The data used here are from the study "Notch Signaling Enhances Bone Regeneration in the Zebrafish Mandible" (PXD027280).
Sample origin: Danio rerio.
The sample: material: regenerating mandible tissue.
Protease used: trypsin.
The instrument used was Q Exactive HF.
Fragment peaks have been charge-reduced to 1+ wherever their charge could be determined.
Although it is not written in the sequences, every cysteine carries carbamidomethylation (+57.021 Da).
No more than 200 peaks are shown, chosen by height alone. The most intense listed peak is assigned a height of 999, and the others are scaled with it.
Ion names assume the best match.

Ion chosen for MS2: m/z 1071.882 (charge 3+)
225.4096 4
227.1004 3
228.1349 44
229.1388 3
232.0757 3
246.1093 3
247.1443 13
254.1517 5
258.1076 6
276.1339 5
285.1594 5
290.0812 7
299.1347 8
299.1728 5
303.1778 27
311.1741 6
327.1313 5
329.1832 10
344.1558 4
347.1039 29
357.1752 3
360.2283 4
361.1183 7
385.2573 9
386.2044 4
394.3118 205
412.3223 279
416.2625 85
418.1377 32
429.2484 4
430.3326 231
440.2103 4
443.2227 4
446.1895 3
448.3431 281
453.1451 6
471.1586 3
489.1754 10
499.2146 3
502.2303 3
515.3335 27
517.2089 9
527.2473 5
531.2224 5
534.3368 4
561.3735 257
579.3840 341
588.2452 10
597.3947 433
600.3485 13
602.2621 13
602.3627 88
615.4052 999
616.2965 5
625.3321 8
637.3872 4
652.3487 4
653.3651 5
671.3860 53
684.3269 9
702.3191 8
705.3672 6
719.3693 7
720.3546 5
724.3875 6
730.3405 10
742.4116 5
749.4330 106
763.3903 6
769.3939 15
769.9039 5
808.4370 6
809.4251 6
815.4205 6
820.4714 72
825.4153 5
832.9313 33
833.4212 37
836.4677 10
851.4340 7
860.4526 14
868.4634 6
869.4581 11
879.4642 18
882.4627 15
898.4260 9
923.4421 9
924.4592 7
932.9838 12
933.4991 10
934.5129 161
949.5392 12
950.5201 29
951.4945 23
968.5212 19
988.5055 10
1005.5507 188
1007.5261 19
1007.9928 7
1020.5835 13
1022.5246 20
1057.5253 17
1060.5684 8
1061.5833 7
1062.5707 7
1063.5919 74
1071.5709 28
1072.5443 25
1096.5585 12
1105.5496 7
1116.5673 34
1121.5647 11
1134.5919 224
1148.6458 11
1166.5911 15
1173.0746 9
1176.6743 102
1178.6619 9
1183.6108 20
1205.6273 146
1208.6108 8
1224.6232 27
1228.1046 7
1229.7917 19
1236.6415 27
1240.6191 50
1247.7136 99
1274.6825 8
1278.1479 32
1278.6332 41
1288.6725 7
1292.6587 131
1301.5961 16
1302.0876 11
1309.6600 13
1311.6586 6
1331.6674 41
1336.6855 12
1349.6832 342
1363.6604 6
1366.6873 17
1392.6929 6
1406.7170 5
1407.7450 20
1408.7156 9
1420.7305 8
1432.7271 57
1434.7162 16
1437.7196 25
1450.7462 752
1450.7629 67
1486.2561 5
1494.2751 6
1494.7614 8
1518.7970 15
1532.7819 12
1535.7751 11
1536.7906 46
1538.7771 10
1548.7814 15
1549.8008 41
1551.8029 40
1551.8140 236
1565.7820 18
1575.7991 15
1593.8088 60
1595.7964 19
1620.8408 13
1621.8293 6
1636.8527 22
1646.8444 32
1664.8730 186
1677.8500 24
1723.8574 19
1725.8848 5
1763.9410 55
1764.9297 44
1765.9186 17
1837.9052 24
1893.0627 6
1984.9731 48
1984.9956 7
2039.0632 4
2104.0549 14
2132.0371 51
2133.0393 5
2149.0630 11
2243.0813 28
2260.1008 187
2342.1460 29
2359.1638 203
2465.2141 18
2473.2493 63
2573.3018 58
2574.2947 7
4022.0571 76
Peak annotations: 303.18 -> y2, 416.26 -> y3, 515.33 -> y4, 602.36 -> y5, 749.43 -> y6, 820.47 -> y7, 934.51 -> y8, 1005.55 -> y9, 1134.59 -> y10, 1205.63 -> y11, 1292.66 -> y12, 1349.68 -> y13, 1450.75 -> y14, 1549.80 -> y15, 1620.84 -> y16, 1677.85 -> y17, 228.13 -> b2, 285.16 -> b3, 386.20 -> b4, 443.22 -> b5, 742.41 -> b8, 879.46 -> b9, 1063.59 -> b11, 1176.67 -> b12, 1247.71 -> b13, 1407.75 -> b14, 1536.79 -> b15, 1593.81 -> b16, 832.93 -> b17++, 882.46 -> b18++, 932.98 -> b19++, 2465.21 -> b26, 1331.67 -> y13-H2O, 1432.73 -> y14-H2O, 1532.78 -> y15-NH3, 1228.10 -> y24-NH3++, 1548.78 -> y31-H2O++, 625.33 -> b7-H2O, 1575.80 -> b16-H2O, 1646.84 -> b17-H2O, 232.08 -> int AC, 246.11 -> int TGS, 258.11 -> int EGA, 290.08 -> int CE, 329.18 -> int GAVT, 344.16 -> int QGTG, 347.10 -> int CEG, 357.18 -> int EGAV, 361.12 -> int ACE, 418.14 -> int ACEG, 229.14 -> b2 M+1
Top hit: VQGTGSLVHALLACEGAVTGSAEANAFSVLQR (confident)
Calculated mass: 3212.6248 Da
Intensity explained: 36%
Backbone bonds with an ion: 26 of 31
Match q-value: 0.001
Protein: Ubiquinol-cytochrome c reductase core protein 2a (uqcrc2a, F1QJE0)
Order taken from the database: V1-Q2, S6-V8, A10-L11, Q31-R32